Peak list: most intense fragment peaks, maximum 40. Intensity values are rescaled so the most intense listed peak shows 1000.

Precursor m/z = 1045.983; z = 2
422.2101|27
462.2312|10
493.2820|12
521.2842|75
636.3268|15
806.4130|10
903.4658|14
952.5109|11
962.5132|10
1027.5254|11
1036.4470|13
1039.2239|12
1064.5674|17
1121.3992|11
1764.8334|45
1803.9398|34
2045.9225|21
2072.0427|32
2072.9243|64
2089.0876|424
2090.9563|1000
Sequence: NPDGSEAPWC(cam)FTLRPGMR - 0.60 / other - 0.40
Ion assignments: 1764.8334 (y15) | 2090.9563 (p)

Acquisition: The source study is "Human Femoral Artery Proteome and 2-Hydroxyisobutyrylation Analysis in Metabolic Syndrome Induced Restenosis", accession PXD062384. The sample analysed here came from Homo sapiens. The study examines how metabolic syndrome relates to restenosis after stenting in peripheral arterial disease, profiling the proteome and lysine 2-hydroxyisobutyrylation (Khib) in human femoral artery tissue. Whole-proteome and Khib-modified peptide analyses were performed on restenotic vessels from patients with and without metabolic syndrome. enzyme=trypsin. MS instrument: timsTOF Pro. Fragment peaks have been charge-reduced to 1+ wherever their charge could be determined.